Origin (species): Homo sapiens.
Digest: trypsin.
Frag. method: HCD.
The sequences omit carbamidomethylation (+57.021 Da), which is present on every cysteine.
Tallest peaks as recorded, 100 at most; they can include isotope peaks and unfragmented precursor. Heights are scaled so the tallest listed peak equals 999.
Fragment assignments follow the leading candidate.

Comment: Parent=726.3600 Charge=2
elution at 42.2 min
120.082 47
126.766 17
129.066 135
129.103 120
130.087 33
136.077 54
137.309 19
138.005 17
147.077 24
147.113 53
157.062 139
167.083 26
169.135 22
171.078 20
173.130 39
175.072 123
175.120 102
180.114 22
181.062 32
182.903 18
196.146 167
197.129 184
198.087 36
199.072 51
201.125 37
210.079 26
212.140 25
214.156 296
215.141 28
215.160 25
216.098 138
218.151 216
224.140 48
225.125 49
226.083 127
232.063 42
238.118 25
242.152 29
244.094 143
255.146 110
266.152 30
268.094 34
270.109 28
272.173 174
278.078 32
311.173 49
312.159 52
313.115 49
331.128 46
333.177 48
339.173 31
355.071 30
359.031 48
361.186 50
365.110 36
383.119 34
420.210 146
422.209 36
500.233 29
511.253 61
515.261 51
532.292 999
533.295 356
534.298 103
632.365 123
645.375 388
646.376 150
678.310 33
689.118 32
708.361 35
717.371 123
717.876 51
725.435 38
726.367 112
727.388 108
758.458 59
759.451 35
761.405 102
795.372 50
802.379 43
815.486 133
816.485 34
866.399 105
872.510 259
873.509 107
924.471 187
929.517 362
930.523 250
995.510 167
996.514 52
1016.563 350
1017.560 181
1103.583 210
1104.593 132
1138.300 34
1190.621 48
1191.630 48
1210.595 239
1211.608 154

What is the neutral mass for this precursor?
1450.705 Da, obtained as 2 × (m/z − 1.00728).

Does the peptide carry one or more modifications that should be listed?
No, nothing to report.

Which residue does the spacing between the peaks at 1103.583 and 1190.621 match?
Here the gap is 87.038, a match for serine (S) with its residue mass of 87.032.

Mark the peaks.
136.077: Imm-Y
147.077: a2
157.062: b2-H2O
175.072: b2
175.120: y1
244.094: b3-H2O
255.146: y2-NH3
272.173: y2
331.128: b4-H2O
515.261: y4-NH3
532.292: y4
533.295: y4 M+1
534.298: y4 M+2
645.375: y5
646.376: y5 M+1
717.371: parent-H2O^2
717.876: parent-H2O^2 M+1
726.367: parent^2
758.458: y6
815.486: y7
816.485: y7 M+1
872.510: y8
873.509: y8 M+1
929.517: y9
930.523: y9 M+1
1016.563: y10
1017.560: y10 M+1
1103.583: y11
1104.593: y11 M+1
1190.621: y12
1191.630: y12 M+1

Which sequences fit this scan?
SSSSSSGGGLLPYPR (prob. 90%)

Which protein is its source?
Zinc finger C3H1 domain-containing protein (ZFC3H1, O60293), residues 40 to 54.